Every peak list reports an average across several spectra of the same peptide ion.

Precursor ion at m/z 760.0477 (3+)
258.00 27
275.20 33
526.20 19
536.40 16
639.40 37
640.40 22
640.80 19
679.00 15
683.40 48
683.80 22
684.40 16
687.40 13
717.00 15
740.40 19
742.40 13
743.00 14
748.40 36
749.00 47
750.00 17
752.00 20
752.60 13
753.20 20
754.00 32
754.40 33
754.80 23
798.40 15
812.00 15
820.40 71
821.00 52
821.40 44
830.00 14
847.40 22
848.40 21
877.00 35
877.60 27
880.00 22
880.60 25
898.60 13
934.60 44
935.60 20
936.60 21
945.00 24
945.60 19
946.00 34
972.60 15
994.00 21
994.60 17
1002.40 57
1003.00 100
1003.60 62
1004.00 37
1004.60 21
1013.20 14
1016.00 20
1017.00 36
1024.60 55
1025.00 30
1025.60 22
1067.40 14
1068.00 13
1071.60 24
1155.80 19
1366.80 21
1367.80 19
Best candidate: MVSAHLPLAWTHSSQLEDQK
Certainty: near certain
Monoisotopic mass: 2277.1212 Da
Assigned peaks:
- 820.40: y14^2+
- 1002.40: b18^2+
- 1024.60: y18^2+
- 683.40: y18^3+
- 934.60: y8
- 639.40: b6
- 877.00: y15^2+
- 754.40: parent-H2O^3+
- 275.20: y2
- 880.60: b16^2+
- 945.00: b17^2+
- 1071.60: y9
- 847.40: y7
- 935.60: y8 isotope
- 526.20: b5
- 536.40: y9^2+
- 742.40: y6-H2O

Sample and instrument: This sample is of Danio rerio origin. Precursor fragmentation: CID. Expect fragment mass errors of up to 0.5 m/z.